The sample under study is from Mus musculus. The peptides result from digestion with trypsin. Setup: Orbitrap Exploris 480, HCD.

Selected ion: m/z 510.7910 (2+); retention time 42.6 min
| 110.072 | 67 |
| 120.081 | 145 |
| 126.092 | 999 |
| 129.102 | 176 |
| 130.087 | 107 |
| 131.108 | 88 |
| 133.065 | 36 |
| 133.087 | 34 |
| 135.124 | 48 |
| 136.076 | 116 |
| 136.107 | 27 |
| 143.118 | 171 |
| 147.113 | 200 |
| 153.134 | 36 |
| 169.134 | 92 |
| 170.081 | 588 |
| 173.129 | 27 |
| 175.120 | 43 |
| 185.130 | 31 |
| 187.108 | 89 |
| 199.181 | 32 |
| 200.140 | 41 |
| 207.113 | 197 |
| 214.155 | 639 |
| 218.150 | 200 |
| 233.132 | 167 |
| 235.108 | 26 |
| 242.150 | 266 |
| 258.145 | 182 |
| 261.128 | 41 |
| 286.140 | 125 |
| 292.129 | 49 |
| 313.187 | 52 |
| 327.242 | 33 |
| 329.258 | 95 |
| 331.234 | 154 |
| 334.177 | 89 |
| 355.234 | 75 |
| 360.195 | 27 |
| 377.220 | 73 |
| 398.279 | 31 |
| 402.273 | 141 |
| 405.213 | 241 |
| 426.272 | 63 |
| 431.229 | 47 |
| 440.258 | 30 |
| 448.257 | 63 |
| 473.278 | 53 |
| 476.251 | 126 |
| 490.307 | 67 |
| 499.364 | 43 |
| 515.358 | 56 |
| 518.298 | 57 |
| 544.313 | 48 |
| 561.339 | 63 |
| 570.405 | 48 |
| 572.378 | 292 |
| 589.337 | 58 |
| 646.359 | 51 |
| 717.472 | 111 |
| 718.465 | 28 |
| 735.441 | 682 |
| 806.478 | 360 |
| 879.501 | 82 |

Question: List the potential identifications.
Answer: K(+86.00)AYGLALAK
Estimated confidence: 99%

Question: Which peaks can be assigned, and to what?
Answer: 147.113 is y1, 218.150 is y2, 331.234 is y3, 402.273 is y4, 515.358 is y5, 572.378 is y6, 735.441 is y7, 806.478 is y8, 286.140 is b2, 129.102 is y1-H2O, 130.087 is y1-NH3, 200.140 is y2-H2O, 187.108 is a1, 258.145 is a2, 242.150 is internal GLA, 292.129 is internal AYG, 334.177 is internal YGL, 355.234 is internal GLAL, 405.213 is internal AYGL, 136.076 is immonium Y

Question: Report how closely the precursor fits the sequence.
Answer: That is an error of +2.3 ppm, since the calculated m/z is 510.7898.

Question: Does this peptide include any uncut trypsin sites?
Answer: There are none.

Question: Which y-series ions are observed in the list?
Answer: y1, y2, y3, y4, y5, y6, y7 and y8.